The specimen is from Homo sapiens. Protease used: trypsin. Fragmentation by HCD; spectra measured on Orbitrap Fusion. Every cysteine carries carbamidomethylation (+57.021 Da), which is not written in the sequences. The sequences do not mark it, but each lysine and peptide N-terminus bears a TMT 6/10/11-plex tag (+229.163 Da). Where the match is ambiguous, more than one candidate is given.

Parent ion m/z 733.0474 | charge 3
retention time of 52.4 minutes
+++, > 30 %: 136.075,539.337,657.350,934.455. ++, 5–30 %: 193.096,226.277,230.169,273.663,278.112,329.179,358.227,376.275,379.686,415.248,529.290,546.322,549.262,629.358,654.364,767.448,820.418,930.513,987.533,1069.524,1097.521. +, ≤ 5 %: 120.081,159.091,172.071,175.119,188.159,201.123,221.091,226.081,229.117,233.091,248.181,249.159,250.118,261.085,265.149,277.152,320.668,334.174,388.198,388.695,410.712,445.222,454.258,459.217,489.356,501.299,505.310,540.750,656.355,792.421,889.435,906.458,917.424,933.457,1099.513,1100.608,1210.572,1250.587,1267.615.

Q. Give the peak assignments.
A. 376.275 [y1], 539.337 [y2], 654.364 [y3], 767.448 [y4], 930.513 [y5], 987.533 [y6], 1100.608 [y7], 358.227 [b2], 415.248 [b3], 529.290 [b4], 657.350 [b5], 820.418 [b6], 934.455 [b7], 1097.521 [b8], 1267.615 [b10], 917.424 [b7-NH3], 1250.587 [b10-NH3], 501.299 [a4], 629.358 [a5], 792.421 [a6], 906.458 [a7], 1069.524 [a8], 172.071 [internal-GN], 193.096 [internal-GY-CO], 201.123 [internal-LD-CO], 221.091 [internal-GY], 229.117 [internal-LD], 249.159 [internal-YI-CO], 250.118 [internal-YN-CO], 277.152 [internal-YI], 278.112 [internal-YN], 334.174 [internal-YIG], 136.075 [Y immonium], 230.169 [cleaved tag]

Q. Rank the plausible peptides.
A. GAGNQYNYIGYLDYK - confident

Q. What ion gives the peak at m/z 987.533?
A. That peak, m/z 987.533, is y6: the last 6 residues (GYLDYK), charge 1+.